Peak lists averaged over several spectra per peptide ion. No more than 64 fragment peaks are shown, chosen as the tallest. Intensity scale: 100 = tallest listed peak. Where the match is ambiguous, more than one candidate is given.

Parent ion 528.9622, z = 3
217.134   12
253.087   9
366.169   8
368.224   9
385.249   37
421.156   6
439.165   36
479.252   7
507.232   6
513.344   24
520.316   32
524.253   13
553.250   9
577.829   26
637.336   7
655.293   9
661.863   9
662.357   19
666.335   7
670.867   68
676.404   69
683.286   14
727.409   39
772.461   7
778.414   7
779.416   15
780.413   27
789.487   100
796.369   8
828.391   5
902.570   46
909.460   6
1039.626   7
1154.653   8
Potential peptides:
  MLWDHIIYKPIR: confident
Mods: none
Elemental formula: C76H117N19O16S
Peak annotations:
217.134: a(2)
253.087: internal DH
366.169: internal DHI
368.224: y(3)-NH3
385.249: y(3)
439.165: internal WDH
479.252: internal DHII
513.344: y(4)
520.316: y(8)++
577.829: y(9)++
655.293: a(5)
661.863: y(10)-H2O++
662.357: y(10)-NH3++
670.867: y(10)++
676.404: y(5)
683.286: b(5)
727.409: y(11)++
772.461: y(6)-NH3
789.487: y(6)
796.369: b(6)
902.570: y(7)
909.460: b(7)
1039.626: y(8)
1154.653: y(9)

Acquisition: Sampled organism(s): Zea mays. Ions fragmented via CID.